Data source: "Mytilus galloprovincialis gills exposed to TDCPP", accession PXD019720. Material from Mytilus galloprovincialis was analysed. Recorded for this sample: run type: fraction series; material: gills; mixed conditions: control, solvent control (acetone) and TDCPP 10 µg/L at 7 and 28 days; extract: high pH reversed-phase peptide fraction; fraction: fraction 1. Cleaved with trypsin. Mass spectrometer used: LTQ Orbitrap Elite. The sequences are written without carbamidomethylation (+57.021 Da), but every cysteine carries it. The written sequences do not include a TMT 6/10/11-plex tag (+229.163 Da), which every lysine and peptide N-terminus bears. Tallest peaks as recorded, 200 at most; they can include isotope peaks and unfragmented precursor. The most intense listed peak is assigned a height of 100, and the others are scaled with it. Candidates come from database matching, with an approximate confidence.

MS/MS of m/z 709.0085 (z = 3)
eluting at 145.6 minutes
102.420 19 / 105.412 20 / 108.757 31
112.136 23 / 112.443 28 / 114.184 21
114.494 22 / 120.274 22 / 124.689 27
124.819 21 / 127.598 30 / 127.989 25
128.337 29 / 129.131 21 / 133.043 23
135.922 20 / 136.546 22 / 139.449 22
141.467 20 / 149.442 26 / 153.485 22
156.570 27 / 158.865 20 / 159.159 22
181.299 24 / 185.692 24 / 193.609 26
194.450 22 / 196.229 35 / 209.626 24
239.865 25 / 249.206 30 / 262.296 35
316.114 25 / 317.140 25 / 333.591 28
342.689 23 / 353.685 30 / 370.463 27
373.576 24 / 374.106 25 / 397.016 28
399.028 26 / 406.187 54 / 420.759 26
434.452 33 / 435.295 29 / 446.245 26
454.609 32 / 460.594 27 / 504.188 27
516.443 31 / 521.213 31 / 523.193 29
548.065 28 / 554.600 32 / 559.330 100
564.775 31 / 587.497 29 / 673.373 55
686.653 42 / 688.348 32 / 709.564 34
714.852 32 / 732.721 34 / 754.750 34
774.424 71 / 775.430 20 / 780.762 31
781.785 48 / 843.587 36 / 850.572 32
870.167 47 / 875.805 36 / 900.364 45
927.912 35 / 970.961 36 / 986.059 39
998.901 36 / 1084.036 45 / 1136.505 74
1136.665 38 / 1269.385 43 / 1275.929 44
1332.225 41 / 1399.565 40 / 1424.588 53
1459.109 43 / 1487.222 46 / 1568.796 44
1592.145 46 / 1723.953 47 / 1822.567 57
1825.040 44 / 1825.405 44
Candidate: DTINTSCDIELLDACR (90%)
Elemental formula: C83[13C]4H146N23[15N]O33S2; Error: +0.3 ppm; Share of listed intensity explained: 17%; Bonds covered: 7 of 15; Protein: Myosin VI (MGAL_10B023042, A0A8B6H0Z6); Location: 1074-1089; Species: Mytilus galloprovincialis; Measured neutral mass: 2124.004 Da; Order taken from the database: D1-T2, S6-D8, I9-L12, A14-R16
Ions assigned: 129.13 reporter, 133.04 imm. C(cam), 317.14 y2-H2O, 406.19 y3, 446.25 b2, 504.19 y4-NH3, 521.21 y4, 559.33 b3, 673.37 b4, 774.42 b5, 775.43 b5 isotope, 1136.51 b8